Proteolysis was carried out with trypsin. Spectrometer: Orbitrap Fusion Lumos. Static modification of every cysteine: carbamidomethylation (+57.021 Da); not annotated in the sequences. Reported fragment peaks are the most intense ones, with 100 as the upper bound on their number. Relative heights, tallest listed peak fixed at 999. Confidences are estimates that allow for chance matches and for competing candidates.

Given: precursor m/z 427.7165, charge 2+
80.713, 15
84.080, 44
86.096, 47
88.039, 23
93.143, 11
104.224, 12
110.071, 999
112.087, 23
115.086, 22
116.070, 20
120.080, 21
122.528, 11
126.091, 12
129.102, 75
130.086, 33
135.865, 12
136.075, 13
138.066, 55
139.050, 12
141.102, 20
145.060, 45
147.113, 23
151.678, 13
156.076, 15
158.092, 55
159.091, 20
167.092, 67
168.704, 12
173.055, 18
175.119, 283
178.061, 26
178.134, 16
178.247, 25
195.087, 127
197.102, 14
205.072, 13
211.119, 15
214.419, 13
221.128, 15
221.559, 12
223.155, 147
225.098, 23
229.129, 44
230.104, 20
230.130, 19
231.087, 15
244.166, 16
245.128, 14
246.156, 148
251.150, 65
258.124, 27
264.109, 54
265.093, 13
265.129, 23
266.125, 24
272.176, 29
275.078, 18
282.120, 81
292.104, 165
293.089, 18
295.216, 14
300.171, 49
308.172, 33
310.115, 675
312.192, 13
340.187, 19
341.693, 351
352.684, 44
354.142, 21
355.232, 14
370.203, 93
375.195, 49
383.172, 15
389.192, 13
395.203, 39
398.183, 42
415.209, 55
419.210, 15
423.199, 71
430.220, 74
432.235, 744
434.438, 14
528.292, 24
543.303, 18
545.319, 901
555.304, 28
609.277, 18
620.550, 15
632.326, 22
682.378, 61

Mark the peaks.
* 175.119 = y1 +R
* 246.156 = y2 +A
* 432.235 = y3 +W
* 545.319 = y4 +I
* 682.378 = y5 +H
* 341.693 = y5^2
* 370.203 = y6^2 +G
* 173.055 = b2 +DG
* 310.115 = b3 +H
* 423.199 = b4 +I
* 609.277 = b5 +W
* 158.092 = y1-NH3
* 229.129 = y2-NH3
* 415.209 = y3-NH3
* 528.292 = y4-NH3
* 292.104 = b3-H2O
* 88.039 = a1
* 145.060 = a2
* 282.120 = a3
* 395.203 = a4
* 167.092 = int(GH-CO)
* 195.087 = int(GH)
* 223.155 = int(HI-CO)
* 230.130 = int(WA-CO)
* 251.150 = int(HI)
* 258.124 = int(WA)
* 272.176 = int(IW-CO)
* 300.171 = int(IW)
* 308.172 = int(GHI)
* 86.096 = immonium L/I
* 110.071 = immonium H
* 112.087 = immonium R-NH3
* 159.091 = immonium W

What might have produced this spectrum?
{"DGHIWAR": 0.99}